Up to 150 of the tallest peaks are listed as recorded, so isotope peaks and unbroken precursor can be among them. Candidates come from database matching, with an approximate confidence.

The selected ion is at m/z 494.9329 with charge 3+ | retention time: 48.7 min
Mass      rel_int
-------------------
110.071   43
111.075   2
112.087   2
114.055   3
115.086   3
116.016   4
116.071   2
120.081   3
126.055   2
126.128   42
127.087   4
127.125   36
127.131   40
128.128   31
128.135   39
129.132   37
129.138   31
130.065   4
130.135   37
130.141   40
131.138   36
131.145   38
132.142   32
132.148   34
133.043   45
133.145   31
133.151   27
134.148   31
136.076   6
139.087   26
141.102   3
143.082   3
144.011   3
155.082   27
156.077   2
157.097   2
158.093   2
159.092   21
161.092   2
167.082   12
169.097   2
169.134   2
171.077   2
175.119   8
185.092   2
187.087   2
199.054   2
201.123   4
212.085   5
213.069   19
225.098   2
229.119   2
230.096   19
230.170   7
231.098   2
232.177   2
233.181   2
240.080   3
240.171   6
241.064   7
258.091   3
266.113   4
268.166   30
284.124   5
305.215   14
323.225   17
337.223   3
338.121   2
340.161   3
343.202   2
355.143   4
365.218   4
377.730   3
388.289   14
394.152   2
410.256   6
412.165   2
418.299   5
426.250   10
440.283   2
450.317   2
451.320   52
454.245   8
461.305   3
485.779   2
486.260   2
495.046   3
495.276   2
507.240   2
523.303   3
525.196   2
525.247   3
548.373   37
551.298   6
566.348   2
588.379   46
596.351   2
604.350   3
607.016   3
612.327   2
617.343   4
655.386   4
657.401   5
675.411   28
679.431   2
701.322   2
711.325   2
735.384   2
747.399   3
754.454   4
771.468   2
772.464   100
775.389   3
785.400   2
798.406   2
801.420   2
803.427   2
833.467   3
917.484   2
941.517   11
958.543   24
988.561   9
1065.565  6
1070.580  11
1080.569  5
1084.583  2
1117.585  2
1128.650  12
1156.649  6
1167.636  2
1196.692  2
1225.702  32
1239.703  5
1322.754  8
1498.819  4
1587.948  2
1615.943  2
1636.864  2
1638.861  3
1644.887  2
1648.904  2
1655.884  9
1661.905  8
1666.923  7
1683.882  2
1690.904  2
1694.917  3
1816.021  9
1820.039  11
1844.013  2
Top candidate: C[+57.0215]PPGIWPSHK[+304.2071] (near certain)
PTMs: carbamidomethylation on C1 and a TMTpro tag on K10
Chemical formula: C62[13C]7H104N16[15N]2O16S
Mass error: -0.4 ppm
Explained intensity: 73%
Backbone bonds with an ion: 9 of 9
Protein: Cyclin-G-associated kinase (Gak, P97874)
Location: 542-551
Observed mass: 1481.777 Da
Assigned peaks: y4 772.464, y1 451.320, y2 588.379, imm(C(cam)) 133.043, imm(H) 110.071, tag reporter 126.128, tag reporter 127.131, tag reporter 130.141, tag reporter 128.135, tag reporter 131.145, tag reporter 129.132, tag reporter 130.135, tag reporter 131.138, tag reporter 127.125, tag reporter 132.148, y8 1225.702, tag reporter 132.142, tag reporter 129.138, tag reporter 133.145, tag reporter 134.148, tag reporter 128.128, internal PGI 268.166, y3 675.411, internal PG 155.082, tag reporter 133.151, y5 958.543, imm(W) 159.092, a2 230.096, cleaved tag 305.215, internal PS-H2O 167.082, y7 1128.650, y5-NH3 941.517, internal PGIW 454.245, y9 1322.754, internal PPGIW 551.298, y3-H2O 657.401, y4-H2O 754.454, b3 355.143, internal PPGI 365.218, internal PG-CO 127.087, b2-H2O 240.080, y4-H2O++ 377.730, b2 258.091, b5 525.247, y8-H2O++ 604.350, b4 412.165, imm(H) iso1 111.075, b6 711.325, b4-H2O 394.152, internal PS 185.092, b5-H2O 507.240, a2 iso1 231.098, internal SH 225.098, internal PS-CO 157.097

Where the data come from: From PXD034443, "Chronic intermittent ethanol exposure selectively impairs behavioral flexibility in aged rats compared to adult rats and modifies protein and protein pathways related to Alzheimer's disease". The biological material was derived from Rattus norvegicus. Cleavage enzyme: trypsin. Note that the instrument was Q Exactive HF.